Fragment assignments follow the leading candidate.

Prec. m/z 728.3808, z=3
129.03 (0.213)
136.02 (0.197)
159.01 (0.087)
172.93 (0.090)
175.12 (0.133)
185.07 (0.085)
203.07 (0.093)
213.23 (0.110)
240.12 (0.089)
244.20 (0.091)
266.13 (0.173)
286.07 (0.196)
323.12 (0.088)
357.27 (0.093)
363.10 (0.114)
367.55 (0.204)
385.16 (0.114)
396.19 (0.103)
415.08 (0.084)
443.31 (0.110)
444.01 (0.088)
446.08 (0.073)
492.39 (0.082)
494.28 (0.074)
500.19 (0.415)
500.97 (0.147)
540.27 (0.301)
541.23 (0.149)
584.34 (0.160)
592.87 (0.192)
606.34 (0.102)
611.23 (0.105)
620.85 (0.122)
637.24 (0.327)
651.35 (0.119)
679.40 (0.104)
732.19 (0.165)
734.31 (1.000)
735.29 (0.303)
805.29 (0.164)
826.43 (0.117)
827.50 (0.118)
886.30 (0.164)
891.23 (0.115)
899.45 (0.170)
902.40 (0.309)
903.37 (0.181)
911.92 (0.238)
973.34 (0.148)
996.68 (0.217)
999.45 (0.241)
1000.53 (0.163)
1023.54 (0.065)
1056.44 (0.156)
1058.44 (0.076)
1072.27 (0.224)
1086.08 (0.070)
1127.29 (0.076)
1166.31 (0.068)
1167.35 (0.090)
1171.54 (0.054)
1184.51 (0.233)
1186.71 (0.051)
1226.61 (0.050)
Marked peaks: 540.27 = y5, 637.24 = y6 +P, 734.31 = y7 +P, 805.29 = y8 +A, 902.40 = y9 +P, 446.08 = b4, 732.19 = b7 +GTQ, 886.30 = b9 +PG, 1127.29 = b11 +LQ, 129.03 = y1-H2O, 1166.31 = b12-H2O, 500.19 = y10++ or b10++, 592.87 = y12++ or b12++, 999.45 = y10 or b10, 1056.44 = y11 or y21++, 1184.51 = y12 or b12, 136.02 = imm. Y, 735.29 = y7 isotope, 903.37 = y9 isotope
Interpretation: APNYGTQPGLQGPPAPPPPAQK (confidence 0.99)
Calculated monoisotopic mass: 2182.1171 Da; Error: +1.6 ppm; Bonds covered: 9 of 21; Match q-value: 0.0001; Observed mass: 2182.121 Da

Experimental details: The sample originates from Xenopus laevis. Sample conditions: material: egg extract; extract: biotinylated H3.3 N-terminal tail peptide pull-down, streptavidin beads. Proteolytic enzyme: trypsin. Fragmentation by HCD; spectra measured on Orbitrap Fusion. Expect fragment mass errors of up to 0.5 m/z.